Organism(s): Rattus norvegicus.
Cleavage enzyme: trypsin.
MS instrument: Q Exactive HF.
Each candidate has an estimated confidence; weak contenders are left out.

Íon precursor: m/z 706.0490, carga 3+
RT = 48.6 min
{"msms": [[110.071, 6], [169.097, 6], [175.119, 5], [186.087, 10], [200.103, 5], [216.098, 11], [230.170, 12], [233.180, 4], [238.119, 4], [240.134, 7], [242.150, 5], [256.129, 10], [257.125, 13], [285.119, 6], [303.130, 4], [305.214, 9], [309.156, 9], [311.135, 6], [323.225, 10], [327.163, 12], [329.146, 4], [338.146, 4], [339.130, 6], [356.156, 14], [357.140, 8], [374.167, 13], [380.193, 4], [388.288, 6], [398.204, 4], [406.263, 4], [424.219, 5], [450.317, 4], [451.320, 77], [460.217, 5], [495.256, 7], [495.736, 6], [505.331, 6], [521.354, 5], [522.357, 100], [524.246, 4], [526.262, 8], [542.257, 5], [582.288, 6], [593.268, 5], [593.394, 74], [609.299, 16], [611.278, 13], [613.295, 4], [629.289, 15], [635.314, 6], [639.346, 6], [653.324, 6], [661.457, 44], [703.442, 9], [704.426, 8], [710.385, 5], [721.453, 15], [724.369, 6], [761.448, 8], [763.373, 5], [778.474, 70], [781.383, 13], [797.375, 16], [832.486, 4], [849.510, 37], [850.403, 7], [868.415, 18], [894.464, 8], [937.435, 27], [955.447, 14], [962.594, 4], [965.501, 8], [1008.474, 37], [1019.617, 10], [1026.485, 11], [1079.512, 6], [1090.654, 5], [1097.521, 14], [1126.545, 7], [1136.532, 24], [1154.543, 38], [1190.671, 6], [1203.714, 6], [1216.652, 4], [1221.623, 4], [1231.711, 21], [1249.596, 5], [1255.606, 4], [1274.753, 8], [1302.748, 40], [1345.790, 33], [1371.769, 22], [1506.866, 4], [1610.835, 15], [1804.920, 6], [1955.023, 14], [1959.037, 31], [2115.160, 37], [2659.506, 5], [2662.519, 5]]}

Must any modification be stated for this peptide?
Modified: yes (a TMTpro tag on K21).

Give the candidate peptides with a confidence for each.
QSSAPASPAASAAGLAGQAAK(tmtpro)
P(correct): 0.99

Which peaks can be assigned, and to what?
169.097 int(AP), 186.087 int(GQ), 200.103 int(QA), 216.098 b(2), 238.119 int(SAP-H2O), 240.134 int(APA), 242.150 int(AGL), 256.129 int(SAP), 257.125 int(AGQ), 285.119 b(3)-H2O, 303.130 b(3), 305.214 intact tag, 356.156 b(4)-H2O, 357.140 b(4)-NH3, 374.167 b(4), 398.204 int(PAASA), 424.219 int(PASPA), 451.320 y(1), 495.256 int(PASPAA), 505.331 y(2)-NH3, 522.357 y(2), 524.246 b(6)-H2O, 542.257 b(6), 593.394 y(3), 611.278 b(7)-H2O, 629.289 b(7), 703.442 y(4)-H2O, 704.426 y(4)-NH3, 721.453 y(4), 761.448 y(5)-NH3, 778.474 y(5), 797.375 b(9), 832.486 y(6)-NH3, 849.510 y(6), 850.403 b(10)-H2O, 868.415 b(10), 937.435 b(11)-H2O, 955.447 b(11), 962.594 y(7), 1008.474 b(12)-H2O, 1019.617 y(8), 1026.485 b(12), 1079.512 b(13)-H2O, 1090.654 y(9), 1097.521 b(13), 1126.545 a(14), 1136.532 b(14)-H2O, 1154.543 b(14)

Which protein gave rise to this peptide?
Calcium/calmodulin-dependent protein kinase type II subunit gamma (Camk2g, P11730), residues 319 to 339.

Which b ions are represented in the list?
b2, b3, b4, b6, b7, b9, b10, b11, b12, b13 and b14.

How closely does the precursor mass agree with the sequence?
Theoretical m/z 706.0488; mass error +0.3 ppm.